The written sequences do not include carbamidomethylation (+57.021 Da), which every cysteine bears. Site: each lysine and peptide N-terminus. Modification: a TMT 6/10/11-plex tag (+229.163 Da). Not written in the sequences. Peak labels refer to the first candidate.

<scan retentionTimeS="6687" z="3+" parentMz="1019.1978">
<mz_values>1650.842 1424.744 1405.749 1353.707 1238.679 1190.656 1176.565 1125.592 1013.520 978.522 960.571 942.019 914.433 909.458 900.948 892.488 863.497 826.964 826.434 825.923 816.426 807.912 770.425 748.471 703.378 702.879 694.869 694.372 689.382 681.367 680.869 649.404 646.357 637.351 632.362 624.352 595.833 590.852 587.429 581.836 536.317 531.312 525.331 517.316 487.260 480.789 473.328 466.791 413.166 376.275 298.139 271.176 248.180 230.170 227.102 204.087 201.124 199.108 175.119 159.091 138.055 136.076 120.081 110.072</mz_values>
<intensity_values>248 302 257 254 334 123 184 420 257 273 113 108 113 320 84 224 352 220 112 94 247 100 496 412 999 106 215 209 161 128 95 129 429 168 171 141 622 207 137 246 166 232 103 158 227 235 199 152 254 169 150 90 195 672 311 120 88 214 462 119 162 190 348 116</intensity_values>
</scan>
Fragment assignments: 175.12 y1 +R; 536.32 y4 +TFI; 649.40 y5 +I; 748.47 y6 +V; 863.50 y7 +D; 978.52 y8 +D; 1125.59 y9 +F; 1238.68 y10 +L; 1353.71 y11 +D; 1424.74 y12 +A; 1650.84 y14 +PE; 825.92 y14 2+; 587.43 b1 +K; 960.57 b5; 480.79 b5 2+; 531.31 b6 2+ +T; 1190.66 b7 +E; 595.83 b7 2+; 646.36 b8 2+ +T; 1405.75 b9 +N; 703.38 b9 2+; 816.43 b11 2+ +PE; 909.46 b13 2+ +AD; 271.18 y2-NH3; 637.35 b8-H2O 2+; 694.37 b9-H2O 2+; 694.87 b9-NH3 2+; 807.91 b11-NH3 2+; 900.95 b13-NH3 2+; 1013.52 p-NH3 3+; 199.11 int. PE-CO; 227.10 int. PE; 298.14 int. PEA; 413.17 int. PEAD; 120.08 F immonium; 230.17 tag ion
What it could be:
1. KGMGQTETNPEADLFDDVITFIR, probability 99%
Elemental formula: C129[13C]8H217N31[15N]2O43S
Monoisotopic mass: 3054.5738 Da
Precursor mass error: -0.7 ppm
Intensity explained: 68%
Bond coverage: 16 of 22
Source protein: Complement component C9 (C9, Q3MHN2)
Position in protein: 412-434
Protein's organism: Bos taurus

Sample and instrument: Derived from Bos taurus. Conditions of this sample: material: serum. Protease used: trypsin. Instrument = Q Exactive.